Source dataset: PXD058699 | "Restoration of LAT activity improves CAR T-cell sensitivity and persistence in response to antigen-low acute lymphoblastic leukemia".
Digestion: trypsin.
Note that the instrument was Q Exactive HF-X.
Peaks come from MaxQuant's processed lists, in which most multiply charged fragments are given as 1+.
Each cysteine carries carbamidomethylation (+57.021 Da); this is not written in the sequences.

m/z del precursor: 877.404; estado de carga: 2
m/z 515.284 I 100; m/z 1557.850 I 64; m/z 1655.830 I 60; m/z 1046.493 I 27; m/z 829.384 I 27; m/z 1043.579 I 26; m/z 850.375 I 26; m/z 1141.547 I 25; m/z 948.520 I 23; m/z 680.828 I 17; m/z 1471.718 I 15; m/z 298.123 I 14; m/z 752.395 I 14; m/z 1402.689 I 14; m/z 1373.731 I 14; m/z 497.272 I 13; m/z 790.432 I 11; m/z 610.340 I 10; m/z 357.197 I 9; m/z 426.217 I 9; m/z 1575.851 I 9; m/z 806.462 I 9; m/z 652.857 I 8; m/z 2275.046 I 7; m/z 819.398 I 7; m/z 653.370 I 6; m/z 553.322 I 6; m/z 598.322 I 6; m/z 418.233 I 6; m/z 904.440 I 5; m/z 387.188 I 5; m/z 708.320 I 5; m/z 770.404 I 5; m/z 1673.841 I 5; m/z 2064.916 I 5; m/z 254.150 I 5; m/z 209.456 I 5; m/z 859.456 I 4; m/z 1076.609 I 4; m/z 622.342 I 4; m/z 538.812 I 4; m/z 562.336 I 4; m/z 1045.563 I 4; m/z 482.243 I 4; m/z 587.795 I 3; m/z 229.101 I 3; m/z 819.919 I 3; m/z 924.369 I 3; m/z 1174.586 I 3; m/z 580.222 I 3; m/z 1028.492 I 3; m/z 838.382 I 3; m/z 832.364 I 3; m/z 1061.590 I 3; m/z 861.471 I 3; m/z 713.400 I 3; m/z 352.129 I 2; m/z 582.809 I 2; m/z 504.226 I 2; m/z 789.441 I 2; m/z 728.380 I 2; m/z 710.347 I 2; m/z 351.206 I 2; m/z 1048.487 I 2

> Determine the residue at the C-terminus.
Lysine (K)

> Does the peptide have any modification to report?
Yes, it has phosphorylation on S3 and phosphorylation on T11.

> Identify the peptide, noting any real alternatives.
LAS(+79.97)PMKPVPGT(+79.97)PPSSK
Estimated confidence: near certain

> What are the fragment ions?
229.101,PM internal
254.150,b3-H3PO4
351.206,b4-H3PO4
352.129,b3
357.197,PMK internal
418.233,y4
482.243,b5-H3PO4
497.272,y5-H2O
515.284,y5
538.812,y11-H3PO4²⁺
553.322,PMKPV internal
580.222,b5
587.795,y11²⁺
598.322,y6-H3PO4
610.340,b6-H3PO4
652.857,y13-H3PO4²⁺
708.320,b6
752.395,y8-H3PO4
806.462,b8-H3PO4
832.364,y8-H2O
850.375,y8
904.440,b8
948.520,y10-H3PO4
1028.492,y10-H2O
1046.493,y10
1076.609,y11-H3PO4
1141.547,b11-H3PO4
1174.586,y11
1402.689,y13
1471.718,y14-H3PO4